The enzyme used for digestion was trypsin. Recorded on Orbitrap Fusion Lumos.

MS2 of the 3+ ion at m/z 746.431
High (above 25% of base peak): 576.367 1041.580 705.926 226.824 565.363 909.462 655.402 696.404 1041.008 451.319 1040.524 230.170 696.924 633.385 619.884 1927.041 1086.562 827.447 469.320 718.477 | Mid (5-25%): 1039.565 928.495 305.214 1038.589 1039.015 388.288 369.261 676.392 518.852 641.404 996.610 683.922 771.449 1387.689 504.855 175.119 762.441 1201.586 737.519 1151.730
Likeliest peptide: [TMTpro]-K[TMTpro]ISVDSATMMNK[TMTpro]
Confidence: confident
Intensity explained: 53%
Bond coverage: 11 of 11
Annotation: {"whole tag": 305.214, "b1^2": 369.261, "y1": 451.319, "b3^2": 469.320, "b4^2": 518.852, "y2": 565.363, "b5^2": 576.367, "b6^2": 619.884, "b7^2": 655.402, "y3": 696.404, "b8-18^2": 696.924, "b8^2": 705.926, "b1": 737.519, "b9-18^2": 762.441, "b9^2": 771.449, "y4": 827.447, "y5": 928.495, "y7": 1086.562, "b5": 1151.730, "y8": 1201.586, "y10": 1387.689}